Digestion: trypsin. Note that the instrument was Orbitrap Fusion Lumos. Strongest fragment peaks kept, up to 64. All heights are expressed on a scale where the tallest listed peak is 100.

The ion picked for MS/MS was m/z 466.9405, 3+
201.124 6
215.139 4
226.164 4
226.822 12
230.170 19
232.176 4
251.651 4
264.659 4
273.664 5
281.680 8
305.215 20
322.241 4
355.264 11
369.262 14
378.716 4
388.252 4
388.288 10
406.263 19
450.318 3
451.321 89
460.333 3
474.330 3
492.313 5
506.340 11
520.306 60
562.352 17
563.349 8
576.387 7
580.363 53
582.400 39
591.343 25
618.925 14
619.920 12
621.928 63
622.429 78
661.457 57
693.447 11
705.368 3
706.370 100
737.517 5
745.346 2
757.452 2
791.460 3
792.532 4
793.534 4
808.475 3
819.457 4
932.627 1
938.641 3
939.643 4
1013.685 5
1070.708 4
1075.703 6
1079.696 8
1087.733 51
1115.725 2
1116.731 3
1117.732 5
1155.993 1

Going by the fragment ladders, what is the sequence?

Precursor neutral mass is 1397.800 Da (m/z 466.9405, charge state 3+).

Reading from the C-terminal end, the y series starts at water plus a proton (19.018):
y1 451.321: +432.303 = K(+304.21)
y2 580.363: +129.042 = E
y3 693.447: +113.084 = L/I
y4 808.475: +115.028 = D
Going from the last y ion to the whole peptide (MH+): 590.33 = unidentified residues

The b-ion series, read from the N-terminus, with a start of 1.007 (one proton):
b1 406.263: +405.256 = T with the terminal +304.21
b2 520.306: +114.043 = N
b3 591.343: +71.037 = A
b4 706.370: +115.027 = D
b5 819.457: +113.087 = L/I
Delta mass, final b ion to full peptide (MH+ minus water): 561.34 = a gap that could be E + K(+304.21)

Match = (+304.21)-TNADLEK(+304.21), mass (calc.) = 1397.801 Da. The steps do not tell L from I, so the letters chosen there are not shown by the ladders.

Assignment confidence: very strong, 99%
Ions assigned:
706.370: b4
451.321: y1
520.306: b2
580.363: y2
591.343: b3
305.215: intact tag
406.263: b1
562.352: y2-H2O
693.447: y3
563.349: a3
281.680: y2-H2O++
492.313: a2
819.457: b5
226.164: y1++
808.475: y4
791.460: a5